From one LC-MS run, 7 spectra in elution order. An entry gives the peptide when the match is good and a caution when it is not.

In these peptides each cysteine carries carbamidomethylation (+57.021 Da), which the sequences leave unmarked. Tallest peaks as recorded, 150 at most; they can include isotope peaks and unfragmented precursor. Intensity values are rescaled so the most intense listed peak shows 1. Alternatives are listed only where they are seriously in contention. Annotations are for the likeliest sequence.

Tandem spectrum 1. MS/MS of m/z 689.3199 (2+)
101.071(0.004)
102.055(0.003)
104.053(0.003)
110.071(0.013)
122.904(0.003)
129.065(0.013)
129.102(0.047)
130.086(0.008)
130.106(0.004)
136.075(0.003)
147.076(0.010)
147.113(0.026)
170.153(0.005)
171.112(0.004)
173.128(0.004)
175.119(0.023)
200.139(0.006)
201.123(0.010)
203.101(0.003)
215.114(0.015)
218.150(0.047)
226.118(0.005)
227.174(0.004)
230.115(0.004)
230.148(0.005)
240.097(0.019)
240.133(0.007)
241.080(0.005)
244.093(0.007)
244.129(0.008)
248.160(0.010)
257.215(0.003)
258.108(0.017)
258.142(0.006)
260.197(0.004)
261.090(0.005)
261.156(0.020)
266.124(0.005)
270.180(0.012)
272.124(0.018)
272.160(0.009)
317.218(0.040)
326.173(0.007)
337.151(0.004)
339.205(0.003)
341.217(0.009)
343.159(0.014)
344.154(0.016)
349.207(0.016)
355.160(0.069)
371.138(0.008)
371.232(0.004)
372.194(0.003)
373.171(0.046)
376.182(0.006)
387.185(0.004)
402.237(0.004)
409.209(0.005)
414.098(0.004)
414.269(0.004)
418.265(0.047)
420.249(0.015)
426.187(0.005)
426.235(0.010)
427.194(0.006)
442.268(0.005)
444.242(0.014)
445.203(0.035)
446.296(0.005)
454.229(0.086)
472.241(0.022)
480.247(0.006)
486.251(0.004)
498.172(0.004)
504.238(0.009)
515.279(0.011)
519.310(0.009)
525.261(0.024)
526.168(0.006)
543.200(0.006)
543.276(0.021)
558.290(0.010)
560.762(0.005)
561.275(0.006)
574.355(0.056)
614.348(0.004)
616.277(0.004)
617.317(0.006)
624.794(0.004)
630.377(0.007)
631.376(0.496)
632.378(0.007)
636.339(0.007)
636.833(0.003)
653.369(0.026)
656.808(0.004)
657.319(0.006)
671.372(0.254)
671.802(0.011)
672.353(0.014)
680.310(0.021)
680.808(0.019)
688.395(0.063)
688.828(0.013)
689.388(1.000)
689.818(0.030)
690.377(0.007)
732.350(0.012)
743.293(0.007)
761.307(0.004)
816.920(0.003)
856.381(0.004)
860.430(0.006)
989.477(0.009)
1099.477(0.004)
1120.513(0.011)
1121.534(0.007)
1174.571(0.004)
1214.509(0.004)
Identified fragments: 147.113 is y1 | 261.156 is y2 | 376.182 is y3 | 504.238 is y4 | 617.317 is y5 | 732.350 is y6 | 860.430 is y7 | 989.477 is y8 | 1120.513 is y9 | 560.762 is y9 2+ | 624.794 is y10 2+ | 258.108 is b2 | 761.307 is b6 | 129.102 is y1-H2O | 130.086 is y1-NH3 | 244.129 is y2-NH3 | 486.251 is y8-H2O 2+ | 616.277 is y10-NH3 2+ | 240.097 is b2-H2O | 241.080 is b2-NH3 | 371.138 is b3-H2O | 743.293 is b6-H2O | 856.381 is b7-H2O | 1099.477 is b9-H2O | 1214.509 is b10-NH3 | 102.055 is a1 | 230.115 is a2 | 680.310 is prec-H2O 2+ | 101.071 is imm Q | 104.053 is imm M | 130.106 is y1-H2O iso1 | 680.808 is prec-H2O 2+ iso1
Top hit: EQMEKDIQDNK (90%)
Protein's organism: Mus musculus

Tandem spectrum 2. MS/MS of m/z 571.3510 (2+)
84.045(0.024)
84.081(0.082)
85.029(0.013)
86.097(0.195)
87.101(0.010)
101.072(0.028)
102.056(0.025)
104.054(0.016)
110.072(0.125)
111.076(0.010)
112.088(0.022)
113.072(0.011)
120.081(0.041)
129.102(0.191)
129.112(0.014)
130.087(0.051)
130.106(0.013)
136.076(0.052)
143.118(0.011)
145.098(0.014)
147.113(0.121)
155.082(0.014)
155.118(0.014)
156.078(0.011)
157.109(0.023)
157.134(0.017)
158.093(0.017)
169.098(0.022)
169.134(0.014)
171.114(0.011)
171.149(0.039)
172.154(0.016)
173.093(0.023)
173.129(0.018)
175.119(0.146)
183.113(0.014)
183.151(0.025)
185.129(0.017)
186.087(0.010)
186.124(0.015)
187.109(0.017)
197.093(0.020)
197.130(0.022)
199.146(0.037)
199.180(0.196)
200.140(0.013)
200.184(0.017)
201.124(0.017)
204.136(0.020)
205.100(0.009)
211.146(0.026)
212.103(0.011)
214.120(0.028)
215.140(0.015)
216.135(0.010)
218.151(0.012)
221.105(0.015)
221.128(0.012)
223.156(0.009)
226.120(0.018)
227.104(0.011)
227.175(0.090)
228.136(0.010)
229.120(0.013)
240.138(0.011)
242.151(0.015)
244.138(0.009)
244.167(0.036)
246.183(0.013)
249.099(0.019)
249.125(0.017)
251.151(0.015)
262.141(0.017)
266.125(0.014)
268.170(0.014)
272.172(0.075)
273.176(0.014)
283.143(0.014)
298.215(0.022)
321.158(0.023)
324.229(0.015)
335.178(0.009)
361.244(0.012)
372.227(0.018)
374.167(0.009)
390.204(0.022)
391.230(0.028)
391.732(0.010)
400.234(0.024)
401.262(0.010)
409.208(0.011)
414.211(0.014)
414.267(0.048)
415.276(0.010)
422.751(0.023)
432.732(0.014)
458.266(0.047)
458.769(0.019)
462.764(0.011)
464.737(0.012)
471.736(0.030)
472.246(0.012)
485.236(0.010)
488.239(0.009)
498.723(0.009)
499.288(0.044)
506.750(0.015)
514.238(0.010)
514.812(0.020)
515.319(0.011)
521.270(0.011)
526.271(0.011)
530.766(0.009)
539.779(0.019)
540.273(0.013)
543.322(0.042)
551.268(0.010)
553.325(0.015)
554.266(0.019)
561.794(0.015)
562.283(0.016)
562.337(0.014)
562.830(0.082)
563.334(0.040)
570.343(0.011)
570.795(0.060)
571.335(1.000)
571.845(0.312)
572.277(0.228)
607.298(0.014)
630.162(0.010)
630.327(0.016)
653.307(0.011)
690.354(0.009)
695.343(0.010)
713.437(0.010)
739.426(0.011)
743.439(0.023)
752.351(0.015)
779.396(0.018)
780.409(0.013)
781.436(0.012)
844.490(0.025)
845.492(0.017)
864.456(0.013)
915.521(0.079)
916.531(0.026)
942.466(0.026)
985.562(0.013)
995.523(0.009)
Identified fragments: 147.113 is y1 | 246.183 is y2 | 414.267 is y4 | 743.439 is y7 | 372.227 is y7 2+ | 844.490 is y8 | 422.751 is y8 2+ | 915.521 is y9 | 458.266 is y9 2+ | 514.812 is y10 2+ | 227.175 is b2 | 298.215 is b3 | 129.102 is y1-H2O | 130.087 is y1-NH3 | 199.180 is a2 | 562.337 is prec-H2O 2+ | 562.830 is prec-NH3 2+ | 374.167 is int(ATSN) | 84.081 is imm K-NH3 | 86.097 is imm L/I | 87.101 is imm L/I iso1 | 130.106 is y1-H2O iso1 | 200.184 is a2 iso1 | 458.769 is y9 2+ iso1 | 515.319 is y10 2+ iso1 | 563.334 is prec-NH3 2+ iso1 | 845.492 is y8 iso1 | 916.531 is y9 iso1
Top hit: LIATSNKPAVK (99%)
Protein's organism: Mus musculus

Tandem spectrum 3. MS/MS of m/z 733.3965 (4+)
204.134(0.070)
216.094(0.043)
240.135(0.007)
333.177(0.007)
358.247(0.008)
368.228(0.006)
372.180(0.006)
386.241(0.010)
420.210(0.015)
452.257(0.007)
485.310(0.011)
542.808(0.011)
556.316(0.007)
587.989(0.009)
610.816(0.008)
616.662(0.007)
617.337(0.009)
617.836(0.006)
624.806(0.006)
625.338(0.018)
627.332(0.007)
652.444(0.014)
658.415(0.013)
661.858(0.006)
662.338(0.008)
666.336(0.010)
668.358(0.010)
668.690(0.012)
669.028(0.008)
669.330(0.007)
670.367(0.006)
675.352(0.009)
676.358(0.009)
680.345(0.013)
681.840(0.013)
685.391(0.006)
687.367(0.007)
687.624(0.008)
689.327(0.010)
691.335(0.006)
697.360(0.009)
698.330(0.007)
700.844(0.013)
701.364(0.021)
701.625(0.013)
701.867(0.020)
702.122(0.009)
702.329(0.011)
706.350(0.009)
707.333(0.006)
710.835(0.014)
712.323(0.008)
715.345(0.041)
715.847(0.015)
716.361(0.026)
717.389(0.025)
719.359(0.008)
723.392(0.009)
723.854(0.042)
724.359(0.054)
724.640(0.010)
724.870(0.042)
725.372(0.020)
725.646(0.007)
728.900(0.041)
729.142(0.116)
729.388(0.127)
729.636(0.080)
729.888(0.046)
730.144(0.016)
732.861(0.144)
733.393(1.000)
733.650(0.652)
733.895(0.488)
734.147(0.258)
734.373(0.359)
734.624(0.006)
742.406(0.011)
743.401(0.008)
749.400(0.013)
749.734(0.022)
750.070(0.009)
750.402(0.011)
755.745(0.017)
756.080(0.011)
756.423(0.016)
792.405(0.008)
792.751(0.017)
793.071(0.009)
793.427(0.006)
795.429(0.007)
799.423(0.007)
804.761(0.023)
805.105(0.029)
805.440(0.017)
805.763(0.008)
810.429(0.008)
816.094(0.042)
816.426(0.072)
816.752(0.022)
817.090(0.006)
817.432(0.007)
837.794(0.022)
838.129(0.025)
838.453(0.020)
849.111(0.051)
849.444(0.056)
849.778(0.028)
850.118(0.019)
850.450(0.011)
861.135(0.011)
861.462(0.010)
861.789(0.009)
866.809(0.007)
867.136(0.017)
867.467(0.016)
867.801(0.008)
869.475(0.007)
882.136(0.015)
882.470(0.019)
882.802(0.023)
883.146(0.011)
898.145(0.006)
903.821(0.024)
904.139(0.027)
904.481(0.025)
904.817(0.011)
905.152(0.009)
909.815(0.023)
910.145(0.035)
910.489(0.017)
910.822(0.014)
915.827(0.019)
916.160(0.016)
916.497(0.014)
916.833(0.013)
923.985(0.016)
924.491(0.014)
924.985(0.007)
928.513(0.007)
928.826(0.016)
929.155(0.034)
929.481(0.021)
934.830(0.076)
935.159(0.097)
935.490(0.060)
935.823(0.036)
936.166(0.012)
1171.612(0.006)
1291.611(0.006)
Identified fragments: 204.134 is y2 | 333.177 is y3 | 420.210 is y4 | 666.336 is y6 | 742.406 is y14 2+ | 923.985 is y17 2+ | 668.358 is y18 3+ | 749.400 is y20 3+ | 792.405 is y21 3+ | 816.094 is y22 3+ | 849.111 is y23 3+ | 882.136 is y24 3+ | 661.858 is y24 4+ | 915.827 is y25 3+ | 934.830 is y26 3+ | 386.241 is b4 | 485.310 is b5 | 685.391 is b7 | 928.513 is b9 | 542.808 is b10 2+ | 587.989 is b16 3+ | 755.745 is b21 3+ | 804.761 is b22 3+ | 837.794 is b23 3+ | 866.809 is b24 3+ | 909.815 is b25 3+ | 928.826 is b26 3+ | 368.228 is b4-H2O | 358.247 is a4 | 728.900 is prec-H2O 4+ | 729.142 is prec-NH3 4+ | 733.393 is prec 4+ | 668.690 is y18 3+ iso1 | 669.028 is y18 3+ iso2 | 729.388 is prec-NH3 4+ iso1 | 729.636 is prec-NH3 4+ iso2 | 729.888 is prec-NH3 4+ iso3 | 733.650 is prec 4+ iso1 | 733.895 is prec 4+ iso2 | 734.147 is prec 4+ iso3 | 749.734 is y20 3+ iso1 | 750.070 is y20 3+ iso2 | 750.402 is y20 3+ iso3 | 756.080 is b21 3+ iso1 | 816.426 is y22 3+ iso1 | 838.129 is b23 3+ iso1 | 849.444 is y23 3+ iso1 | 849.778 is y23 3+ iso2 | 850.118 is y23 3+ iso3 | 867.136 is b24 3+ iso1 | 867.467 is b24 3+ iso2 | 867.801 is b24 3+ iso3 | 882.470 is y24 3+ iso1 | 882.802 is y24 3+ iso2 | 910.145 is b25 3+ iso1 | 916.160 is y25 3+ iso1 | 916.497 is y25 3+ iso2 | 916.833 is y25 3+ iso3 | 924.491 is y17 2+ iso1 | 924.985 is y17 2+ iso2 | 929.155 is b26 3+ iso1 | 935.159 is y26 3+ iso1 | 935.490 is y26 3+ iso2 | 935.823 is y26 3+ iso3
Top hit: KGTVVAEKDRPHEGTRPVHAVFVSEGK (99%)
Protein's organism: Mus musculus

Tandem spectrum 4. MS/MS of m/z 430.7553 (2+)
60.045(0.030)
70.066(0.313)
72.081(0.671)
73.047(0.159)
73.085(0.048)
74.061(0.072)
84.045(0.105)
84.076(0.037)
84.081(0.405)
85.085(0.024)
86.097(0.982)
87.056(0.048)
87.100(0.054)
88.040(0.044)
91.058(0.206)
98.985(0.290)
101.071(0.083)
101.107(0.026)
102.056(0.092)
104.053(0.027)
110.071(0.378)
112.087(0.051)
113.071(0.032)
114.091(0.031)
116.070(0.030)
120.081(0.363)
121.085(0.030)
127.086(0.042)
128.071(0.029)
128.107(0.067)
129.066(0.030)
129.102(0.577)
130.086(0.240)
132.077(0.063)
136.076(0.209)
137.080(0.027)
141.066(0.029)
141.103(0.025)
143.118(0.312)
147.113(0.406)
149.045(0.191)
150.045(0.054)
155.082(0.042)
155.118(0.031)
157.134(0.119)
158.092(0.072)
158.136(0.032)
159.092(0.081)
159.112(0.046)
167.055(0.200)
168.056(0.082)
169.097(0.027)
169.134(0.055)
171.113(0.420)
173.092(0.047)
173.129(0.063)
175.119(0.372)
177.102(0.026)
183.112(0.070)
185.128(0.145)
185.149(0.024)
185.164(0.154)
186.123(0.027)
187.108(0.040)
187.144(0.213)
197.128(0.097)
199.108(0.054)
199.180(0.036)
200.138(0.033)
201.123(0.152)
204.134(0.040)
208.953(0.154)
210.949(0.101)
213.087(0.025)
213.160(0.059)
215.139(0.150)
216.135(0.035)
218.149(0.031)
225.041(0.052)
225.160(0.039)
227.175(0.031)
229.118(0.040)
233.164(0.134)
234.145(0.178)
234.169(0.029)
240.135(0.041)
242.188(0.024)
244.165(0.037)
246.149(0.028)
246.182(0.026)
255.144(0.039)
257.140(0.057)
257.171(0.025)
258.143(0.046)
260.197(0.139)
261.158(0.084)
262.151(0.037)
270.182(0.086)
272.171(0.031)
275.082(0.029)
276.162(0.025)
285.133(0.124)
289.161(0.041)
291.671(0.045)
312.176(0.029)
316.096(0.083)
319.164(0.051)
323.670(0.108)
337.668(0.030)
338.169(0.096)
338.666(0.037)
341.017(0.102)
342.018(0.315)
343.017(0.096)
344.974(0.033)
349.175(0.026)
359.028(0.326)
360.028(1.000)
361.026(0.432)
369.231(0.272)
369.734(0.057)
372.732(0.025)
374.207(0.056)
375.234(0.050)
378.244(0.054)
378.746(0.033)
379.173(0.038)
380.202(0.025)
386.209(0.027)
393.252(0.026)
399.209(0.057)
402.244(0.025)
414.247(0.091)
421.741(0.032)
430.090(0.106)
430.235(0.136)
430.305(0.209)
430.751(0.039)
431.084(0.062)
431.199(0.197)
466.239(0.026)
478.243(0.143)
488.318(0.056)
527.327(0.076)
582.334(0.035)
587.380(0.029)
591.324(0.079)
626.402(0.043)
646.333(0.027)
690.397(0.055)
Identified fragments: 175.119 is y1 | 379.173 is y3 | 478.243 is y4 | 591.324 is y5 | 690.397 is y6 | 171.113 is b2 | 270.182 is b3 | 158.092 is y1-NH3 | 414.247 is y4-CH4SO | 527.327 is y5-CH4SO | 143.118 is a2 | 242.188 is a3 | 421.741 is prec-H2O 2+ | 430.751 is prec 2+ | 72.081 is imm V | 86.097 is imm L/I | 104.053 is imm M | 112.087 is imm R-NH3 | 73.085 is imm V iso1 | 87.100 is imm L/I iso1
Top hit: VAVLVM[+15.9949]GR (99%)
Protein's organism: Mus musculus

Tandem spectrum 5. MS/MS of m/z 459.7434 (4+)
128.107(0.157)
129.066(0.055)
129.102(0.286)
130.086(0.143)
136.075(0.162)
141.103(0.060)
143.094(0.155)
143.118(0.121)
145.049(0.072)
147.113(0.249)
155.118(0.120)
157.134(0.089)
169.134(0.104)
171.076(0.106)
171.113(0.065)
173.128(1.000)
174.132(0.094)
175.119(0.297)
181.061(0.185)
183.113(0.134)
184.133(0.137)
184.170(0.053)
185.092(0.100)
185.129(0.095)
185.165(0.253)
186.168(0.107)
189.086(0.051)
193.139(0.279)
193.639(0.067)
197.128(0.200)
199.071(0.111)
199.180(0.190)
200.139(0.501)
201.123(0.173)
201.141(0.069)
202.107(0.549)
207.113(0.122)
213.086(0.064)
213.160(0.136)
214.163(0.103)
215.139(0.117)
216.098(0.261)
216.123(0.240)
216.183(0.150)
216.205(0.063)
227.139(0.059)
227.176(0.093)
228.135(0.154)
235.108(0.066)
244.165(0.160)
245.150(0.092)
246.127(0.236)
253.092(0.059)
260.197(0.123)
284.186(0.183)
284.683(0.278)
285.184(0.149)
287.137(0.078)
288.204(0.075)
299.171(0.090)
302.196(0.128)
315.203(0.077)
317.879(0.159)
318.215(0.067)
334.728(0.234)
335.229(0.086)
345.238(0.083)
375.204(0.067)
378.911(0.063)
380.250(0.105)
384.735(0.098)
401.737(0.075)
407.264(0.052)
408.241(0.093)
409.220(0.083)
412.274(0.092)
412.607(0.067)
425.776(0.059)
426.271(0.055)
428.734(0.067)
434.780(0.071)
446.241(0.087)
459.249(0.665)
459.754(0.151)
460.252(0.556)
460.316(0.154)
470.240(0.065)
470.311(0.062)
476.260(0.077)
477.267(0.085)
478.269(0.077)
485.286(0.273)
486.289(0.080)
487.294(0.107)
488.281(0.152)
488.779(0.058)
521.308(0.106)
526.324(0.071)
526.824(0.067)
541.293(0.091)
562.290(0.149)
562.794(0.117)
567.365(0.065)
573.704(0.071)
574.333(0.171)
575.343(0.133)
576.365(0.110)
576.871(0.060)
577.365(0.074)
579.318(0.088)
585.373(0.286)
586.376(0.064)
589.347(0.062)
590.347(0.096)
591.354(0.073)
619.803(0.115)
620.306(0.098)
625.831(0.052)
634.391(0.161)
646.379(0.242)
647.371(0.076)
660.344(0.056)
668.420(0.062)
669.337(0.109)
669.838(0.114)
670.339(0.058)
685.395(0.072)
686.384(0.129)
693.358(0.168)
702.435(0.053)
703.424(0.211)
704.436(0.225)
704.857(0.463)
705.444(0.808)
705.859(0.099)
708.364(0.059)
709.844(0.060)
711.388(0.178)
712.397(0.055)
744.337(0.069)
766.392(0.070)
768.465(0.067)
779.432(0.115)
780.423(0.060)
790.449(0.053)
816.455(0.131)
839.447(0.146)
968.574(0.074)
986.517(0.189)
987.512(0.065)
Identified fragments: 175.119 is y1 | 288.204 is y2 | 487.294 is y4 | 574.333 is y5 | 711.388 is y6 | 839.447 is y7 | 986.517 is y8 | 562.290 is y9 2+ | 619.803 is y10 2+ | 669.337 is y11 2+ | 704.857 is y12 2+ | 470.240 is y12 3+ | 201.123 is b2 | 183.113 is b2-H2O | 173.128 is a2 | 287.137 is int(SAQ) | 299.171 is int(NIA) | 174.132 is a2 iso1 | 562.794 is y9 2+ iso1 | 620.306 is y10 2+ iso1 | 669.838 is y11 2+ iso1 | 670.339 is y11 2+ iso2 | 712.397 is y6 iso1 | 987.512 is y8 iso1
Top hit: SLNIAVDHFQHSAQLR (99%)
Protein's organism: Mus musculus

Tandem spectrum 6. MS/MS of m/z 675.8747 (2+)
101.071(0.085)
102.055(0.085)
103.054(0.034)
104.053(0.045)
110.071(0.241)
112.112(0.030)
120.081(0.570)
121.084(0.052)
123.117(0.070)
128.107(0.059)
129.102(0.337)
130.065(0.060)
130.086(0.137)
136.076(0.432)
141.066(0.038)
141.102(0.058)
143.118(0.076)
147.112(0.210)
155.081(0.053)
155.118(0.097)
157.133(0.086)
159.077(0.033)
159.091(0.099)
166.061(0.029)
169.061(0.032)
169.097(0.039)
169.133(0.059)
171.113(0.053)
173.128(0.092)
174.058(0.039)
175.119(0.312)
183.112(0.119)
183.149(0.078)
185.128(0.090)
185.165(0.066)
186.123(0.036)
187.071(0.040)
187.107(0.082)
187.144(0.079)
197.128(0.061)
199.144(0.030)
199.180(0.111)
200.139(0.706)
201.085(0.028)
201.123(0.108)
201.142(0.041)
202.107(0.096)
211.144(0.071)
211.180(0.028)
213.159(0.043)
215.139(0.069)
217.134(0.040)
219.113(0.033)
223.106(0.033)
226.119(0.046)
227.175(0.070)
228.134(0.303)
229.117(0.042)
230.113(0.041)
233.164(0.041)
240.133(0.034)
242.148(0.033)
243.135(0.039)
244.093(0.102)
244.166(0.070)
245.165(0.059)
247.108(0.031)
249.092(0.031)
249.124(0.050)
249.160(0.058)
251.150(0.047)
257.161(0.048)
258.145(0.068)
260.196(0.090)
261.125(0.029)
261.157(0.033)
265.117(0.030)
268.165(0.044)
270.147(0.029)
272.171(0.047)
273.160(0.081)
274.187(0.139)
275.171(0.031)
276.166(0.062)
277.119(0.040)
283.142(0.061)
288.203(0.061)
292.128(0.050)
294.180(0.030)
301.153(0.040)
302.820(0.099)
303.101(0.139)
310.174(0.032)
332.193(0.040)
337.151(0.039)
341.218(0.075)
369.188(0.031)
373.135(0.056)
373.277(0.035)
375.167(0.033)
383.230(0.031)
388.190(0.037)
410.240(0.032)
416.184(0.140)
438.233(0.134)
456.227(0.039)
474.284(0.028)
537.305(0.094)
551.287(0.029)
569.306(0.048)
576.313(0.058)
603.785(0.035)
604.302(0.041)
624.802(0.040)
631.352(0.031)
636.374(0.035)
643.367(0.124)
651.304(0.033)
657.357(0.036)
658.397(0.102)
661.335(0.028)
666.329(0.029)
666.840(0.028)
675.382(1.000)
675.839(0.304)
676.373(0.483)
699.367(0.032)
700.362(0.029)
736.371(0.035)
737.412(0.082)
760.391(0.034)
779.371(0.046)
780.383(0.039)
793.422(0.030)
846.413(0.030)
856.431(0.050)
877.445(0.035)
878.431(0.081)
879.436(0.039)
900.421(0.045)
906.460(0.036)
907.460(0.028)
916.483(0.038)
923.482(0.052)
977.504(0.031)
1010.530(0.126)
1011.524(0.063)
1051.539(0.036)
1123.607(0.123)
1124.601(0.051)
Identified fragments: 147.112 is y1 | 275.171 is y2 | 438.233 is y3 | 537.305 is y4 | 636.374 is y5 | 737.412 is y6 | 1010.530 is y8 | 1123.607 is y9 | 228.134 is b2 | 341.218 is b3 | 129.102 is y1-H2O | 130.086 is y1-NH3 | 257.161 is y2-H2O | 258.145 is y2-NH3 | 310.174 is y5-NH3 2+ | 906.460 is y7-NH3 | 410.240 is b4-H2O | 200.139 is a2 | 375.167 is int(SWT) | 101.071 is imm Q | 136.076 is imm Y | 159.091 is imm W | 201.142 is a2 iso1 | 907.460 is y7-NH3 iso1 | 1124.601 is y9 iso1
Top hit: NILSWTVVYQK (99%)
Protein's organism: Mus musculus

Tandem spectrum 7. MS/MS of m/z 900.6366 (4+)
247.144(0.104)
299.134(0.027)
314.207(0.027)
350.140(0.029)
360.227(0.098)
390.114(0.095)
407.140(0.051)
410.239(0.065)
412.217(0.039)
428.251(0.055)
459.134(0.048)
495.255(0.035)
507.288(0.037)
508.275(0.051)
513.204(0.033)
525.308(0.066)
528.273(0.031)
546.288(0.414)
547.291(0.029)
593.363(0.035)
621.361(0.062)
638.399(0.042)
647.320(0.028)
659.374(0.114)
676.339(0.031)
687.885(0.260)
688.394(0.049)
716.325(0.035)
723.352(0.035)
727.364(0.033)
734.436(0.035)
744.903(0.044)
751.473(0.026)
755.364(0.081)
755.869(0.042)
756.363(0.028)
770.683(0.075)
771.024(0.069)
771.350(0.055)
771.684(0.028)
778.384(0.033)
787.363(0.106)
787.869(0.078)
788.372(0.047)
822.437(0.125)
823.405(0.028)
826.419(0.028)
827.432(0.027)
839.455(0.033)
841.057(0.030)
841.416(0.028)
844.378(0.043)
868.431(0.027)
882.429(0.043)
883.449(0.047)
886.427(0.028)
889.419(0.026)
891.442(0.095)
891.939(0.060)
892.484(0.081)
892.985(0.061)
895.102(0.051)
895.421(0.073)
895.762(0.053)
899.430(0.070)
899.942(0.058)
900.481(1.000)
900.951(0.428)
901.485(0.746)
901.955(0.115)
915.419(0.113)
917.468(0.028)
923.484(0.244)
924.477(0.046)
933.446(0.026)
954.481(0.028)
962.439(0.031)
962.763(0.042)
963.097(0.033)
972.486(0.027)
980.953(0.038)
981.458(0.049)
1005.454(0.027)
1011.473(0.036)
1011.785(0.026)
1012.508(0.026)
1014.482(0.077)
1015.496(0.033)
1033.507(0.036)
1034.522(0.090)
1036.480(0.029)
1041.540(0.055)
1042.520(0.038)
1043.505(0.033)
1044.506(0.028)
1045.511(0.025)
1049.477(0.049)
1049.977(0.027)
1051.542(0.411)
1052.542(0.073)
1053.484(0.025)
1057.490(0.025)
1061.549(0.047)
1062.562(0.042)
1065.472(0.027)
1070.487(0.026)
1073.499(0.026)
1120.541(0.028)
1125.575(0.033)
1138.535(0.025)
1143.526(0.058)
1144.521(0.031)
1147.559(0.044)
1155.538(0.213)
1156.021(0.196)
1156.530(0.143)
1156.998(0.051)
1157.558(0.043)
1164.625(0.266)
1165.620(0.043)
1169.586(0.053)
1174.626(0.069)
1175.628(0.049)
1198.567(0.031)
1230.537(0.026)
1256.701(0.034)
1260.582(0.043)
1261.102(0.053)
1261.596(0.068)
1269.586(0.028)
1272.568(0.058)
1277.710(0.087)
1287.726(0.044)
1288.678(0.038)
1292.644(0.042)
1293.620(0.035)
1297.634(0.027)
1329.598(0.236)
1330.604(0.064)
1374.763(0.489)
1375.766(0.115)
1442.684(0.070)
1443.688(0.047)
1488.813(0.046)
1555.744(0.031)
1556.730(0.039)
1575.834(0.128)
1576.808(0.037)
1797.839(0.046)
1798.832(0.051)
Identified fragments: 727.364 is y5 | 1041.540 is y8 | 1292.644 is y10 | 1797.839 is y14 | 980.953 is y15 2+ | 1049.477 is y16 2+ | 1155.538 is y18 2+ | 770.683 is y18 3+ | 1260.582 is y20 2+ | 895.102 is y21 3+ | 933.446 is y22 3+ | 962.439 is y23 3+ | 1011.473 is y24 3+ | 299.134 is y4-NH3 2+ | 1138.535 is y9-NH3 | 390.114 is b3-H2O | 771.024 is y18 3+ iso1 | 981.458 is y15 2+ iso1 | 1049.977 is y16 2+ iso1 | 1798.832 is y14 iso1
Top hit: EMM[+15.9949]CFSDYPIPDHYPNYMHNSQVLEYFR (65%) or EM[+15.9949]MCFSDYPIPDHYPNYMHNSQVLEYFR (25%)
The doubt is over which residue is modified.
Protein's organism: Mus musculus
Looks chimeric with: LLSNPLLQTYLPNSTK/2 at m/z 901.51, with 314.207 is b3 | 428.251 is b4 | 546.288 is y5 | 659.374 is y6 | 751.473 is b7 | 822.437 is y7 | 923.484 is y8 | 1051.542 is y9 | 1164.625 is y10 | 1277.710 is y11 | 1374.763 is y12 | 1488.813 is y13 | 1575.834 is y14

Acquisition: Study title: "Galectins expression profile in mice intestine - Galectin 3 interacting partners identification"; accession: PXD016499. The analysed material came from Mus musculus. Recorded for this sample: strain: C57BL/6; material: jejunum enterocytes. Enzyme used for proteolysis: trypsin. Fragmentation | HCD.